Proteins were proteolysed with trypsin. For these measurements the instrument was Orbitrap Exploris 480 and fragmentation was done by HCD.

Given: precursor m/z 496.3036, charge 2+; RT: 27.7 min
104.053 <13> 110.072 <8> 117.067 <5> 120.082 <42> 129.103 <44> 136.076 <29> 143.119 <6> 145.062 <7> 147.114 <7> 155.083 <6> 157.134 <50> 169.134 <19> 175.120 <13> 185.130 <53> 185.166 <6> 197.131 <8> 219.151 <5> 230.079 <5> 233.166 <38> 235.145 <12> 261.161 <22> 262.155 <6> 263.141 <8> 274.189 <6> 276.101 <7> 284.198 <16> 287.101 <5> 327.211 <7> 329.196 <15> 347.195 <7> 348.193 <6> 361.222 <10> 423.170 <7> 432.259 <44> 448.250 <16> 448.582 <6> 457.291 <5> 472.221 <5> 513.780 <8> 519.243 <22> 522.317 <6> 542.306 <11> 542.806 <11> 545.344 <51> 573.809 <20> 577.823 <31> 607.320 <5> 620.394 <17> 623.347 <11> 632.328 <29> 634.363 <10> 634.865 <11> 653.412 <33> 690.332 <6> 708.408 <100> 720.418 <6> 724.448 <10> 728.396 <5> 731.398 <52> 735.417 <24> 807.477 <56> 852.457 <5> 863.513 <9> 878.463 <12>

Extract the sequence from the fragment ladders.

The neutral mass is 990.593 Da for the 2+ precursor at m/z 496.3036.

y series, C-terminal end first, starting from the mass of water plus a proton (19.018):
y1 175.120: +156.102 = R
y2 262.155: +87.035 = S
y3 361.222: +99.067 = V
y4 432.259: +71.037 = A
y5 545.344: +113.085 = L/I
y6 708.408: +163.064 = Y
y7 807.477: +99.069 = V
Last y -> MH+ (whole peptide): 184.12 = a gap (could be A + L/I, in either order)

The b series is read from the N-terminus and starts from a proton (1.007):
b2 185.130: +184.123 = a gap (could be A + L/I, in either order)
b3 284.198: +99.068 = V

That gives <184.123>VYLAVSR; these steps do not settle the rest. L stands for leucine or isoleucine, which have the same mass.

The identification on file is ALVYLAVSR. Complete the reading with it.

184.123 Da is AL, whose residues add up to 184.121.
Its calculated mass is 990.586 Da, and the precursor gives 990.593.

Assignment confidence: 99%
Matched peaks:
- y6, 708.41
- y7, 807.48
- b2, 185.13
- y5, 545.34
- a2, 157.13
- y4, 432.26
- Y immonium, 136.08
- b3, 284.20
- y1, 175.12
- y3, 361.22
- int(YLA), 348.19
- y2, 262.16